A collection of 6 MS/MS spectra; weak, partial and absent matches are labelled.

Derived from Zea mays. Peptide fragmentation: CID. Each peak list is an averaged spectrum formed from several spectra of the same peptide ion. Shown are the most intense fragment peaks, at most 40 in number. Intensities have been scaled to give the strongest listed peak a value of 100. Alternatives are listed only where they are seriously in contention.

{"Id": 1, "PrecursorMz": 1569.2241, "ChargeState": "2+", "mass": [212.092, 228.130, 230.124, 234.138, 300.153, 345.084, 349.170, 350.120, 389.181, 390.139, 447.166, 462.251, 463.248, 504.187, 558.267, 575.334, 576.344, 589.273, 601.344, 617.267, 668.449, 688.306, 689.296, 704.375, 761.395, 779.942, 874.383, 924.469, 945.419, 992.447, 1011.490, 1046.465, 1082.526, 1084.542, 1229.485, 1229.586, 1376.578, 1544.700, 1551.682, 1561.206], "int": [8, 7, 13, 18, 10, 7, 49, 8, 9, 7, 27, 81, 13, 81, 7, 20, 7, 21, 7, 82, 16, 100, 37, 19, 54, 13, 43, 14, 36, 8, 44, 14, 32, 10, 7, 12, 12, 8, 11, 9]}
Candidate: C[Carbamidomethyl]FVGGLAWATSNESLEN[Deamidated]AFASYGEILDSK
Estimated probability: 0.75
Next best: C[Carbamidomethyl]FVGGLAWATSN[Deamidated]ESLENAFASYGEILDSK - 0.15
These differ only in where the modification sits.
Fragment ions for the first candidate: y3 at 349.17; y4 at 462.25; y5 at 575.33; y6 at 704.38; y7 at 761.40; y9 at 1011.49; y10 at 1082.53; y11 at 1229.59; y14 at 1544.70; b13-NH3 at 1376.58; internal-GGL at 228.13; internal-GEI at 300.15; y4 13C at 463.25; y5 13C at 576.34

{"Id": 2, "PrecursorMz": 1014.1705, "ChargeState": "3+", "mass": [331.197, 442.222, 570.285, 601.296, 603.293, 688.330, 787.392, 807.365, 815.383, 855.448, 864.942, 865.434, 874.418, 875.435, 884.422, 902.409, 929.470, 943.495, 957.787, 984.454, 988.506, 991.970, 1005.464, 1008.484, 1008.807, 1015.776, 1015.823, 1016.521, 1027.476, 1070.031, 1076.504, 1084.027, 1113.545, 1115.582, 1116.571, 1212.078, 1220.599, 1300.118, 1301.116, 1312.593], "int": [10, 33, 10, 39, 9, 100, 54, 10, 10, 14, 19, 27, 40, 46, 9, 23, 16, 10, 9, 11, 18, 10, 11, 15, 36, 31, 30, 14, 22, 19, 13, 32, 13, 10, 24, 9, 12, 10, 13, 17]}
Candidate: AELQPFESGPQQPTVSTQGALSVSPQNSR
Estimated probability: 0.90
Fragment ions: y5 at 601.30; y6 at 688.33; y7 at 787.39; y8 at 874.42; y11 at 1115.58; y17++ at 864.94; y21++ at 1070.03; y22++ at 1113.55; y25++ at 1300.12; b4 at 442.22; b7 at 815.38; b8 at 902.41; b12 at 1312.59; prec-NH3+++ at 1008.48; y17++ 13C at 865.43; prec-NH3+++ 13C at 1008.81

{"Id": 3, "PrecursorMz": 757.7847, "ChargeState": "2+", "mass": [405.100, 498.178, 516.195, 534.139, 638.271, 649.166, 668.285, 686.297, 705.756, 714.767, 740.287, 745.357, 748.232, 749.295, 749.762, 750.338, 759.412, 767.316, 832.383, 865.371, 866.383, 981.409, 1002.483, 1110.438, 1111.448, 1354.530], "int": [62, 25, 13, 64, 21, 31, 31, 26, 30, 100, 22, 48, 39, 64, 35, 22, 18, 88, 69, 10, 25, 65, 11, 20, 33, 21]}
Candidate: C[Carbamidomethyl]DEEDVEM[Oxidation]SADAK
Estimated probability: 0.99
Fragment ions: y6 at 638.27; y7 at 767.32; y8 at 866.38; y9 at 981.41; y10 at 1110.44; y12 at 1354.53; b3 at 405.10; b4 at 534.14; b5 at 649.17; b6 at 748.23; y7-H2O at 749.30

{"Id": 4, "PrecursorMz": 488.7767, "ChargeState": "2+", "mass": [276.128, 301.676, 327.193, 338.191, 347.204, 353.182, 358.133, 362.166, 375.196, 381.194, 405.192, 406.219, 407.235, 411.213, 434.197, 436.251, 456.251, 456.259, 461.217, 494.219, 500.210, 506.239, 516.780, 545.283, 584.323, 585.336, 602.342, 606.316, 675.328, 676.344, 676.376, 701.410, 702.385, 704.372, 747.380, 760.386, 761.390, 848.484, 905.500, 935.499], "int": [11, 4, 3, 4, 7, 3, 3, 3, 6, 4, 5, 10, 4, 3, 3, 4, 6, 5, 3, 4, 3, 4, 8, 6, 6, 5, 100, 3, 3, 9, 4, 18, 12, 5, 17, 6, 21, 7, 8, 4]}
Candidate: AGFVPVSATK
Estimated probability: 0.99
Fragment ions: y4 at 406.22; y6 at 602.34; y6++ at 301.68; y7 at 701.41; y8 at 848.48; y9 at 905.50; b3 at 276.13; b4 at 375.20; y6-H2O at 584.32; a4 at 347.20

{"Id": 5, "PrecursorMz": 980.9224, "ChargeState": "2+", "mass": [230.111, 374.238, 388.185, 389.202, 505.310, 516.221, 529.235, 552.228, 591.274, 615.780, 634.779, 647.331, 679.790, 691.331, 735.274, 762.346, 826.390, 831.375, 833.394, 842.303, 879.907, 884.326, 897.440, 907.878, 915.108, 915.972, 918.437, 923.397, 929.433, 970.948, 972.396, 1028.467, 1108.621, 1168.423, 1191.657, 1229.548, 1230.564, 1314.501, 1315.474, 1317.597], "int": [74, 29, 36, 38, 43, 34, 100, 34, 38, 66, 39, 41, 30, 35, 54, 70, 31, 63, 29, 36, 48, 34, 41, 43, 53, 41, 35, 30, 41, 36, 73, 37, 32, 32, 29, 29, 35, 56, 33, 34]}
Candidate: DADIEMGMHQADASDNLK
Estimated probability: 0.90
Fragment ions: y3 at 374.24; y6 at 647.33; y7 at 762.35; y8 at 833.39; y11 at 1229.55; y17++ at 923.40; b12 at 1314.50; y12-H2O++ at 634.78; b16-H2O++ at 842.30; prec-NH3++ at 972.40; y11 13C at 1230.56

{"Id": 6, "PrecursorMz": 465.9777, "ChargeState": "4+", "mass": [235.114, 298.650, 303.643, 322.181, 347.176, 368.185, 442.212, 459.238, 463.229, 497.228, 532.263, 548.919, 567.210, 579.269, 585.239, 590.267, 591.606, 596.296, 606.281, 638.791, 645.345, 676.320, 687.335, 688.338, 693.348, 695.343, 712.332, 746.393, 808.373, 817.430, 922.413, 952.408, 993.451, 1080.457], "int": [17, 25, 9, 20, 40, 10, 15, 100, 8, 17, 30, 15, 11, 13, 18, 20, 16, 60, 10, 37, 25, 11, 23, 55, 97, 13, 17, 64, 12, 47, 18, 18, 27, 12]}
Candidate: AQQEKPWANDPHHFR
Estimated probability: 0.99
Fragment ions: y2 at 322.18; y3 at 459.24; y4 at 596.30; y4++ at 298.65; y5 at 693.35; y5++ at 347.18; y6 at 808.37; y7 at 922.41; y8 at 993.45; y8++ at 497.23; y9++ at 590.27; y10++ at 638.79; y3-NH3 at 442.21; y4-NH3 at 579.27; y5-NH3 at 676.32; internal-PH at 235.11